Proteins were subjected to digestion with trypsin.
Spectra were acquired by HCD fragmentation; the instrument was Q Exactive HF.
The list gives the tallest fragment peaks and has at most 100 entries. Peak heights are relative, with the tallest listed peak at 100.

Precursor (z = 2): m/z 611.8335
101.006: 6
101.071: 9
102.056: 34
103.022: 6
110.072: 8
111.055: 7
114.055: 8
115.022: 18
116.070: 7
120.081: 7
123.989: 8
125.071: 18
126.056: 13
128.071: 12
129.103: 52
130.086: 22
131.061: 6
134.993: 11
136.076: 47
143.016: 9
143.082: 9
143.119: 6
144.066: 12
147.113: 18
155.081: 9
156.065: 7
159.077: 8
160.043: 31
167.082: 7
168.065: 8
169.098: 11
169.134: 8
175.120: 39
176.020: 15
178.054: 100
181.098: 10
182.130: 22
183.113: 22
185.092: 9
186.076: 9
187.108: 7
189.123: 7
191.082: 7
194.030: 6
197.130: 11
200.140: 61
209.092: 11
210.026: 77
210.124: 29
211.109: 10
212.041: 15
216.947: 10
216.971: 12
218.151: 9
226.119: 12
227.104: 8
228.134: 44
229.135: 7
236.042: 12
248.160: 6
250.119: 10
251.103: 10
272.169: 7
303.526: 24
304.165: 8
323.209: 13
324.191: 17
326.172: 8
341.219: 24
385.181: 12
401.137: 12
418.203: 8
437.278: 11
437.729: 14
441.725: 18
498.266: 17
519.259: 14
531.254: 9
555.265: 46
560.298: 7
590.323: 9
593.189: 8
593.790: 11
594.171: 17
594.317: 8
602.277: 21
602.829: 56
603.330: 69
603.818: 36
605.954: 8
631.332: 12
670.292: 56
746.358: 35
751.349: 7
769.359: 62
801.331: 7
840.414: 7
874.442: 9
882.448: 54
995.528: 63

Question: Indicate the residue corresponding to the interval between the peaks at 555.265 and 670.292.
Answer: Difference 115.027, in line with aspartate (D) (residue mass 115.027).

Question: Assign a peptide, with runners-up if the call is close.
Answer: {"QVILVDHNER": "almost certain, 99%"}

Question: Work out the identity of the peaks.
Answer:
ion	m/z
y1+ +R	175.120
y2+ +E	304.165
y3+ +N	418.203
y4+ +H	555.265
y5+ +D	670.292
y6+ +V	769.359
y6++	385.181
y7+ +L	882.448
y7++	441.725
y8+ +I	995.528
y8++	498.266
b2+ +QV	228.134
b3+ +I	341.219
y6-H2O+	751.349
b2-H2O+	210.124
b2-NH3+	211.109
b3-H2O+	323.209
b3-NH3+	324.191
b4-NH3+	437.278
a1+	101.071
a2+	200.140
p-H2O++	602.829
imm(E)	102.056
imm(H)	110.072
p-H2O++ iso1	603.330

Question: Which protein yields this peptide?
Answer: Probable manganese-dependent inorganic pyrophosphatase (ppaC, A0ABT6TGX4, Cohnella hashimotonis), residues 70 to 79.

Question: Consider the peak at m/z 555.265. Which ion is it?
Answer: The signal at m/z 555.265 corresponds to y4+, namely the last 4 residues (HNER), charge 1+.

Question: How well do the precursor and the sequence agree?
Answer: With a calculated m/z of 611.8306, the error comes to +4.8 ppm.